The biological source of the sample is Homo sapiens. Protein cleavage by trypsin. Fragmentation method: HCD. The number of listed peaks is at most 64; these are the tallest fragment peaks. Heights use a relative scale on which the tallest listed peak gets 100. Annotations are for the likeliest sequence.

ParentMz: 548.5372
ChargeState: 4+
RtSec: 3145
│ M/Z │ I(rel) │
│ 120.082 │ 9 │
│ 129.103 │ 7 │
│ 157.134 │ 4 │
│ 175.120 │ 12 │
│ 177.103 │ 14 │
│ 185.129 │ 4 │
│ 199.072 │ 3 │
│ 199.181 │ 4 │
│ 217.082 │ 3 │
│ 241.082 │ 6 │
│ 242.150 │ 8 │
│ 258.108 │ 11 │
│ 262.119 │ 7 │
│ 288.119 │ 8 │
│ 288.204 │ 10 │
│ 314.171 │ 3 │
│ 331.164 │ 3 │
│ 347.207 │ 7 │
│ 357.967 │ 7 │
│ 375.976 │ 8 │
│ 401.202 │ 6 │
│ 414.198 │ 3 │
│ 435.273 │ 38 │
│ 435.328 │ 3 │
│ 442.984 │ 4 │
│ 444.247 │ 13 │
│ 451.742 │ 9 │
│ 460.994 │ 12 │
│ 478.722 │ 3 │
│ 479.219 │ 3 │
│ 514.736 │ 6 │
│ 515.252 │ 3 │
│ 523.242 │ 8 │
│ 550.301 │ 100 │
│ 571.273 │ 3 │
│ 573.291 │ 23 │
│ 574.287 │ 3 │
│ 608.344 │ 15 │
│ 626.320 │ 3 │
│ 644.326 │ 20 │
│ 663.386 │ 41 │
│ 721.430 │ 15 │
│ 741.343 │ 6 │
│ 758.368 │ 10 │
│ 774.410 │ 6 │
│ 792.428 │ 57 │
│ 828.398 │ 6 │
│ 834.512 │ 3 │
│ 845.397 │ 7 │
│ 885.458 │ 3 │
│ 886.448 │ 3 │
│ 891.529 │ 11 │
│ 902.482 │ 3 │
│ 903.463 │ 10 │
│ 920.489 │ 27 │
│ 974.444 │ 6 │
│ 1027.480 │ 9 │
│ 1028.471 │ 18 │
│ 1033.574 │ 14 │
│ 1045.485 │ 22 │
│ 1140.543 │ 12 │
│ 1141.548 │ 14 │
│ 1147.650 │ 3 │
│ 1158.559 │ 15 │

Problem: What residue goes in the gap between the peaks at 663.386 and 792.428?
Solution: The residue mass of glutamate (E) is 129.043, which matches the gap of 129.042.

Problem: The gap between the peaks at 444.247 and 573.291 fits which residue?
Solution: That is a gap of 129.044, so it matches glutamate (E) (residue mass 129.043).

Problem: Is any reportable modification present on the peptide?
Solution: None.

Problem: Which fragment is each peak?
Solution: 175.120 = y1; 288.204 = y2; 435.273 = y3; 550.301 = y4; 663.386 = y5; 792.428 = y6; 920.489 = y7; 774.410 = y13²⁺; 331.164 = b3; 444.247 = b4; 573.291 = b5; 644.326 = b6; 758.368 = b7; 902.482 = y7-H2O; 903.463 = y7-NH3; 451.742 = y7-H2O²⁺; 626.320 = b6-H2O; 741.343 = b7-NH3; 157.134 = int AL-CO; 185.129 = int AL; 258.108 = int QE; 314.171 = int LEA; 414.198 = int EANV; 120.082 = Imm-F

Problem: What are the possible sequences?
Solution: KSDLEANVEALTQEIDFLR (confidence 85%); or KSDLEANVEATLQEIDFLR (confidence 15%)
Two adjacent residues could be the other way round.

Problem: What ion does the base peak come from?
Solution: That peak, m/z 550.301, is y4: the last 4 residues (DFLR), charge 1+.